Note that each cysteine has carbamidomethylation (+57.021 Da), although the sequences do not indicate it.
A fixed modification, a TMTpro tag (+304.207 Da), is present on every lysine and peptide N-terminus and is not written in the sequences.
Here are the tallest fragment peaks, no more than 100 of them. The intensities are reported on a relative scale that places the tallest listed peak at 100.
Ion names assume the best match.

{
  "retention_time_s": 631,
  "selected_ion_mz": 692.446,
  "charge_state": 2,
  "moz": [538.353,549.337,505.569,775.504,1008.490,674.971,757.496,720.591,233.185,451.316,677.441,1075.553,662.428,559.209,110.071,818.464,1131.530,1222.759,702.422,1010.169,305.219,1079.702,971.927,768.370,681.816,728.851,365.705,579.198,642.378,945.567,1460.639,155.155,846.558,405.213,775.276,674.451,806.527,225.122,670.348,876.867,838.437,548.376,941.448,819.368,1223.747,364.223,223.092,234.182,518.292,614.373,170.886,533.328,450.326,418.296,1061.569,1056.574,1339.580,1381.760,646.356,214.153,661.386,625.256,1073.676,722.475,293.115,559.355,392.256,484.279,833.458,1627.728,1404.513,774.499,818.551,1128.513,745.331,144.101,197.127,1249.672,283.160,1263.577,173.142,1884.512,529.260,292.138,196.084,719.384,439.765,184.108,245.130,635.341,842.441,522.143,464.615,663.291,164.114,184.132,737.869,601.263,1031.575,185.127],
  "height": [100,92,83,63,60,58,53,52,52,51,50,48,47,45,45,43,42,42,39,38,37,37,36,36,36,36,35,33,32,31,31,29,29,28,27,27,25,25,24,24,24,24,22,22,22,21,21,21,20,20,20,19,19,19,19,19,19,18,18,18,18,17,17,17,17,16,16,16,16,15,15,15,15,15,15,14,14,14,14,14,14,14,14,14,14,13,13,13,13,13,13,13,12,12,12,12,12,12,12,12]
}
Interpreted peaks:
m/z 451.316: y1 +K
m/z 538.353: y2 +S
m/z 722.475: y4 +LA
m/z 418.296: b1 +L
m/z 549.337: b2 +M
m/z 662.428: b3 +L
m/z 775.504: b4 +L
m/z 846.558: b5 +A
m/z 757.496: b4-H2O
m/z 818.551: a5
Potential peptides: {"LMLLASK": "confident, 98%"}
Mods: only the fixed ones | Chemical formula: C51[13C]14H116N10[15N]4O15S | Calculated mass: 1382.8816 Da | Intensity explained: 18% | Bond coverage: 6 of 6 | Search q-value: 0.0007 | Precursor neutral mass: 1382.877 Da

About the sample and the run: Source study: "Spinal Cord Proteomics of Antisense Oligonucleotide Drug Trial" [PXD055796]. Species: Homo sapiens. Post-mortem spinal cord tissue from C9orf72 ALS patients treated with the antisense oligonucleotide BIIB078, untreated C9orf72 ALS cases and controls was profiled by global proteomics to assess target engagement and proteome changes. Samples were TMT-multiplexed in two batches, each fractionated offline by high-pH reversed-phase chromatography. Proteins were proteolysed with trypsin. Precursors were fragmented using HCD; instrument: Orbitrap Astral.